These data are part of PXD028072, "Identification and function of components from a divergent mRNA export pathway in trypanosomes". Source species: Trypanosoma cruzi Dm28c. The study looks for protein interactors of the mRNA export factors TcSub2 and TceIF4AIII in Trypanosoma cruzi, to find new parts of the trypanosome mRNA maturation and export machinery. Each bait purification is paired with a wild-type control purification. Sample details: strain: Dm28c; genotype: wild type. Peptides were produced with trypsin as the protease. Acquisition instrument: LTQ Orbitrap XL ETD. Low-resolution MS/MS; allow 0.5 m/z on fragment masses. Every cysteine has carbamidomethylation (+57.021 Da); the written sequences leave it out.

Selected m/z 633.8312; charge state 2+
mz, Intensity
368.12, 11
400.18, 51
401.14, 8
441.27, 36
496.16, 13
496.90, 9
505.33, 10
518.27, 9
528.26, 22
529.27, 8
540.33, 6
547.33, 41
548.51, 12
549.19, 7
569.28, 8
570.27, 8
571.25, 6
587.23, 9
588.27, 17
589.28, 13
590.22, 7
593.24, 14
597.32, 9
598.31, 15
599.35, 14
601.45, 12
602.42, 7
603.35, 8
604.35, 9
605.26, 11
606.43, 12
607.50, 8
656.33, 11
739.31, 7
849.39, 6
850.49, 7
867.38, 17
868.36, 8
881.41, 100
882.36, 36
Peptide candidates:
#1 GLSQPQQQPQR	firm, 99%
Matched intensity: 58% | Cleavages seen: 6 of 10 | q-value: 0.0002 | Species: Trypanosoma cruzi | Residues the ladder does not order: L2-S3, P5-Q6, P9-R11
Labelled peaks: 881.41 is y7, 400.18 is y3, 441.27 is y7 2+, 882.36 is y7 M+1, 528.26 is y4, 867.38 is b8, 593.24 is b6-H2O, 368.12 is b4-H2O, 656.33 is y5, 605.26 is y10 2+, 505.33 is y8 2+, 529.27 is y4 M+1, 401.14 is y3 M+1, 868.36 is b8 M+1, 739.31 is b7, 850.49 is b8-NH3, 849.39 is b8-H2O